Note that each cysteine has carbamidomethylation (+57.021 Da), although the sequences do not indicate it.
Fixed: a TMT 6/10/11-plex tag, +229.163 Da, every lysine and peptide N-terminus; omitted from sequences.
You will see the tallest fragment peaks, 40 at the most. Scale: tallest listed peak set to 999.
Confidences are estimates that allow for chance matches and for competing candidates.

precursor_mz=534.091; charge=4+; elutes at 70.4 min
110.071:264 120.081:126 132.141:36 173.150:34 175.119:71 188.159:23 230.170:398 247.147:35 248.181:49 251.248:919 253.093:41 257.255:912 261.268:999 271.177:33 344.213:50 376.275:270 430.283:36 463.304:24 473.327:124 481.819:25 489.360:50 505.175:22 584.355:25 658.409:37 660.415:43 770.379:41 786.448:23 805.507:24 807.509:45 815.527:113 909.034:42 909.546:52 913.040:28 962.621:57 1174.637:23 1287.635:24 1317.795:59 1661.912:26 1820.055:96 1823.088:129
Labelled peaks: 230.170 is intact tag; 376.275 is y1; 463.304 is b4-H2O++; 481.819 is y5++; 815.527 is b3; 962.621 is y5
First choice: KIDQEVGTAKK (0.90)
PTMs: only the fixed ones; Theoretical neutral mass: 2132.3340 Da; Share of listed intensity explained: 16%; Bonds covered: 3 of 10; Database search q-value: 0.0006; Species: Mytilus galloprovincialis; Observed mass: 2132.335 Da; Order not shown by the fragments: K1-D3, Q4-V6, G7-K10

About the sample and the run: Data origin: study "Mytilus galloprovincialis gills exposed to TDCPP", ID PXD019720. The origin of the sample is Mytilus galloprovincialis. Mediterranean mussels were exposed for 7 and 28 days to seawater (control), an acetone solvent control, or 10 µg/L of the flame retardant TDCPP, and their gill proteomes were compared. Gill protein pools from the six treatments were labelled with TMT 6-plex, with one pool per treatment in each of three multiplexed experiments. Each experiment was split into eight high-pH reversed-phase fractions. Sample conditions: run type: fraction series; material: gills; mixed conditions: control, solvent control (acetone) and TDCPP 10 µg/L at 7 and 28 days; extract: high pH reversed-phase peptide fraction; fraction: fraction 6. Digestion was done with trypsin. Instrument = LTQ Orbitrap Elite.